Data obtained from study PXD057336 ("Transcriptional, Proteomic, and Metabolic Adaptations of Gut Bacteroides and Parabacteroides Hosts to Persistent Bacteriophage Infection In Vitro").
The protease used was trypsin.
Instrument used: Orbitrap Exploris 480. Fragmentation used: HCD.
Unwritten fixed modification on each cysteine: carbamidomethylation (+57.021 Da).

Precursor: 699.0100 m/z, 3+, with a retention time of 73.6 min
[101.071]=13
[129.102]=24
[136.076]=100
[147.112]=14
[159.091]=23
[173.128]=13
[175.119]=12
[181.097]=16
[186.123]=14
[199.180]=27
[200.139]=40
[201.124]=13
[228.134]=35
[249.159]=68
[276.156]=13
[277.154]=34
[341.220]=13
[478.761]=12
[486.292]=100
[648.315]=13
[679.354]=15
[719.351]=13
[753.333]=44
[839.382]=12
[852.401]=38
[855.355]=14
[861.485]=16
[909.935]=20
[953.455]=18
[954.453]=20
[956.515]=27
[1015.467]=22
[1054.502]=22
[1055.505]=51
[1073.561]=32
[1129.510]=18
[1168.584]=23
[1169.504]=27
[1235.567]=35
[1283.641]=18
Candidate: YLNVELQPHSFNTFEEK (90%)
Modified residues: none
Formula: C96H139N23O30
Calculated mass: 2094.0058 Da
Precursor mass error: +1.1 ppm
Share of listed intensity explained: 30%
Bonds covered: 4 of 16
Residues whose order the peaks leave open: Y1-L2, N3-Q7, P8-E15
Matched peaks:
101.071  imm(Q)
129.102  y1-H2O
136.076  imm(Y)
147.112  y1
249.159  a2
276.156  y2
277.154  b2
909.935  y15++
1235.567  y10
Probable co-eluting peptide: VGLNYVSCSPFR/2 at m/z 699.84, with y1 175.119, y6 753.333, y7 852.401, y8 1015.467, y9 1129.510